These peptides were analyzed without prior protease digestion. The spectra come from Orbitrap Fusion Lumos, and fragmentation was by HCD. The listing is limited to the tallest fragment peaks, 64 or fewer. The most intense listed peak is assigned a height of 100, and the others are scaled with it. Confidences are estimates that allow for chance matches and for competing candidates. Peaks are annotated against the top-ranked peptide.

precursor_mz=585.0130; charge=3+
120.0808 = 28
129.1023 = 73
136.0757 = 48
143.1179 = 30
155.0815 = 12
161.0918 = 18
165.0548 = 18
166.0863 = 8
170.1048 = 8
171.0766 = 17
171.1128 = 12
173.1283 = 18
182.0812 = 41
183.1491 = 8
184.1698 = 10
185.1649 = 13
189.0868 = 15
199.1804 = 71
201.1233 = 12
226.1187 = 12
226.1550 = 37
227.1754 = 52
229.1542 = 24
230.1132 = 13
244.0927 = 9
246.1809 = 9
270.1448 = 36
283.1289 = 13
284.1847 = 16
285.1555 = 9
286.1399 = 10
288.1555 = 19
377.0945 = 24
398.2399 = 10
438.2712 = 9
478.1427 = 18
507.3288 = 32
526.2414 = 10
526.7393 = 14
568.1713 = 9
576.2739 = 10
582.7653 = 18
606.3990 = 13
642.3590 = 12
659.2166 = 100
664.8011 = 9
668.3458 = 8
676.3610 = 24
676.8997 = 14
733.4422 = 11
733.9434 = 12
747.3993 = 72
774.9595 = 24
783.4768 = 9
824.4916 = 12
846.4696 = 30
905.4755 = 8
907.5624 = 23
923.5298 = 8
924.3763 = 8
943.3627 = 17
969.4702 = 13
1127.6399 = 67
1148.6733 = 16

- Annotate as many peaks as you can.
  a2	161.0918
b2-H2O	171.0766
b2	189.0868
b3-H2O	270.1448
b3	288.1555
int(PKPAL)	507.3288
int(PKPALV)	606.3990
y6	676.3610
y13++	676.8997
y14++	733.4422
y14++ isotope	733.9434
y7	747.3993
b15++	774.9595
b16++	824.4916
y8	846.4696
b9	907.5624
y11	1127.6399

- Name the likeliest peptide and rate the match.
  TSVLPKPALVASRVEVS
ID confidence: 99%